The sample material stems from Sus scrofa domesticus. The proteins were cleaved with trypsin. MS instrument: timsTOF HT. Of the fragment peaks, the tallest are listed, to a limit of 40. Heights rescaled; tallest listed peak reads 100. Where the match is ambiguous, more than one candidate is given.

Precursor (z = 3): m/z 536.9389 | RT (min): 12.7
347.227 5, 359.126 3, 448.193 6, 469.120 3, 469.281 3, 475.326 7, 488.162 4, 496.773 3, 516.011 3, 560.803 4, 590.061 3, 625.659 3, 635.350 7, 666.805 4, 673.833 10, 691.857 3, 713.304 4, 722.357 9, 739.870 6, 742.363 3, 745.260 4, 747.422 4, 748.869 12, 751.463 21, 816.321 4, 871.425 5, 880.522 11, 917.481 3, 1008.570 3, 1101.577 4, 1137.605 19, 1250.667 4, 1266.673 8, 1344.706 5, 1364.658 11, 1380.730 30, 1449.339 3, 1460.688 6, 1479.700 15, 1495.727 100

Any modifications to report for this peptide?
Negative.

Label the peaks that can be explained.
y3 347.227
y4 475.326
y6 751.463
y7 880.522
y8 1008.570
y9 1137.605
y10 1266.673
y12 1495.727
y9-NH3^2 560.803
int(DNEE) 488.162

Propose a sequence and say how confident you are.
1. IDNEEQEYIKTVK (0.99)

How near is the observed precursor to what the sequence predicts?
Since the calculated m/z is 536.9420, the error works out to -5.8 ppm.